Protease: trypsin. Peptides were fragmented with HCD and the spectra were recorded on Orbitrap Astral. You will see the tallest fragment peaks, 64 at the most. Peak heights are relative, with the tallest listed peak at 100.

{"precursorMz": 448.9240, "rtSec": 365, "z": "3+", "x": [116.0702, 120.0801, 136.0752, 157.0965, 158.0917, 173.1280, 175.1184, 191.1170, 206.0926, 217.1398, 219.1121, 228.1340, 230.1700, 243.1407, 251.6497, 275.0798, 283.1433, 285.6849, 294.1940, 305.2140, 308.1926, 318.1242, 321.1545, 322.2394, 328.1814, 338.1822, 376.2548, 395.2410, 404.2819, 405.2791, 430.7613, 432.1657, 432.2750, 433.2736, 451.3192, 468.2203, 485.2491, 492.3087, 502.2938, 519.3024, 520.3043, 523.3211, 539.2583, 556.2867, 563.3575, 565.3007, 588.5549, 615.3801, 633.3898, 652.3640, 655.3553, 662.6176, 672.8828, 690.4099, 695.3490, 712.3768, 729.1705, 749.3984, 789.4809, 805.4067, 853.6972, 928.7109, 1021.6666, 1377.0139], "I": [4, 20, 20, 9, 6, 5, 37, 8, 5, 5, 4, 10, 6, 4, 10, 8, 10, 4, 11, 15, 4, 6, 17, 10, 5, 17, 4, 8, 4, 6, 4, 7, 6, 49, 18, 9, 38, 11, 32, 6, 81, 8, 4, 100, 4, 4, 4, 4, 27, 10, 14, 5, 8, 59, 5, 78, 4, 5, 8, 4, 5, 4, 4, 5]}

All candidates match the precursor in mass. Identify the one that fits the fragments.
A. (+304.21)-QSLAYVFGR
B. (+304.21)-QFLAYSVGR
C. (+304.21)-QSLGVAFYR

Select C ((+304.21)-QSLGVAFYR). Count the b and y ions that match: 5 for A, 2 for B and 12 for C.

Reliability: 99%
Annotated peaks: F immonium at 120.08 | Y immonium at 136.08 | GV internal at 157.10 | y1-NH3 at 158.09 | y1 at 175.12 | AF-CO internal at 191.12 | AF internal at 219.11 | GVA internal at 228.13 | intact tag at 305.21 | y2-NH3 at 321.15 | y5++ at 328.18 | y2 at 338.18 | a1 at 405.28 | b1 at 433.27 | y3-NH3 at 468.22 | y3 at 485.25 | a2 at 492.31 | b2-H2O at 502.29 | b2 at 520.30 | y4-NH3 at 539.26 | y4 at 556.29 | b3-H2O at 615.38 | b3 at 633.39 | y5 at 655.36 | precursor++ at 672.88 | b4 at 690.41 | y6-NH3 at 695.35 | y6 at 712.38 | b5 at 789.48